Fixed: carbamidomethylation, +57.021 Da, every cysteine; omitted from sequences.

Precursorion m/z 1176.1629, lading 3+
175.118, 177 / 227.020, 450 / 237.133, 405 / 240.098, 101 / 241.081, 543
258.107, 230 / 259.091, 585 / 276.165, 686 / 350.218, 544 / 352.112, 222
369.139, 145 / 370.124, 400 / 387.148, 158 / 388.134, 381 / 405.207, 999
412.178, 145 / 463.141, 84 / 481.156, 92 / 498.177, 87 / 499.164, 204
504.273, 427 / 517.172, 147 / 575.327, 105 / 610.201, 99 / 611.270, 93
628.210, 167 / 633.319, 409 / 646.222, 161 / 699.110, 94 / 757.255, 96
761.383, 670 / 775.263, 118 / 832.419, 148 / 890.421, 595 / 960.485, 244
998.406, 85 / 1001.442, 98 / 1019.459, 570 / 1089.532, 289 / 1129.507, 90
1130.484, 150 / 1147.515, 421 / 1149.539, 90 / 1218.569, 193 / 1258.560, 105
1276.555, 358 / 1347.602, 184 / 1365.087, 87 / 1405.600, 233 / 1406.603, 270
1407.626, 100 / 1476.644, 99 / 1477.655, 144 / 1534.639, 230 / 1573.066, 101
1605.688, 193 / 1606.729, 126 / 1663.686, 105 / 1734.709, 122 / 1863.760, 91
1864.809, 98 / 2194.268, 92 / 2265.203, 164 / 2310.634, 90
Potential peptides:
* VHIPQGEAQEEEEEEEEEEEQEEQEVETR - 0.99
PTMs: none; Elemental formula: C142H216N38O67; Theoretical neutral mass: 3525.4663 Da; Precursor error: +0.2 ppm; Source protein: Unconventional myosin-XVB (MYO15B, Q96JP2); Protein positions: 2052-2080; Precursor neutral mass: 3525.467 Da
Annotation: y1 at 175.118, y2 at 276.165, y3 at 405.207, y4 at 504.273, y5 at 633.319, y7 at 890.421, y8 at 1019.459, y9 at 1147.515, y10 at 1276.555, y11 at 1405.600, y12 at 1534.639, y13 at 1663.686, b2 at 237.133, b3 at 350.218, b5 at 575.327, b7 at 761.383, b8 at 832.419, b9 at 960.485, b10 at 1089.532, b11 at 1218.569, b12 at 1347.602, b13 at 1476.644, b14 at 1605.688, b16 at 1863.760, y8-H2O at 1001.442, y9-H2O at 1129.507, y9-NH3 at 1130.484, y10-H2O at 1258.560, int(QE-H2O) at 240.098, int(EE-H2O) at 241.081, int(QE) at 258.107, int(EE) at 259.091, int(QEE-H2O) at 369.139, int(EEE-H2O) at 370.124, int(QEE) at 387.148, int(EEE) at 388.134, int(PQGE) at 412.178, int(EEEE) at 517.172, int(PQGEAQ) at 611.270, y11 M+1 at 1406.603, b13 M+1 at 1477.655

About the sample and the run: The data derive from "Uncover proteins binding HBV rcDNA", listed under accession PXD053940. The material is from Homo sapiens. Host proteins taking part in repair of hepatitis B virus relaxed circular DNA into cccDNA were sought with an in vitro repair system. Streptavidin beads carrying biotinylated HBV rcDNA, or beads without rcDNA as control, were incubated with HepG2-NTCP-K7 cell extract, and the bound proteins were identified by mass spectrometry. Recorded for this sample: strain: HepG2-NTCP-K7; material: cell extract; time: 5 min; extract: streptavidin bead pull-down, urea elution. The proteins were cleaved with trypsin. Note that the data were acquired on Orbitrap Exploris 480 with HCD fragmentation.